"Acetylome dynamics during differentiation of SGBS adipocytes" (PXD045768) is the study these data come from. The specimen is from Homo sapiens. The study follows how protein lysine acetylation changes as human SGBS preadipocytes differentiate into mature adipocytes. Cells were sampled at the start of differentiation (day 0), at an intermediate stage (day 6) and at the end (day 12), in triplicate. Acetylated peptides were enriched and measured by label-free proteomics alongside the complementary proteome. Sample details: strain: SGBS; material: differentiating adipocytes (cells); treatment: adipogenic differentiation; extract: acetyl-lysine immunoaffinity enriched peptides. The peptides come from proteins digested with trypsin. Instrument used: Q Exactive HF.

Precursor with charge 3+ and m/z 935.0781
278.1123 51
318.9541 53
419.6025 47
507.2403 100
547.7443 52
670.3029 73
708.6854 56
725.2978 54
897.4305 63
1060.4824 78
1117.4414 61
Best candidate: NEK(ac)C(cam)HDYYTTEFLYNLYSSEGK, probability 55% / something unlisted, probability 45%
Observed mass: 2802.212 Da
Fragment ions:
  278.11 int YN
  507.24 y5
  670.30 y6
  897.43 y8
  1060.48 y9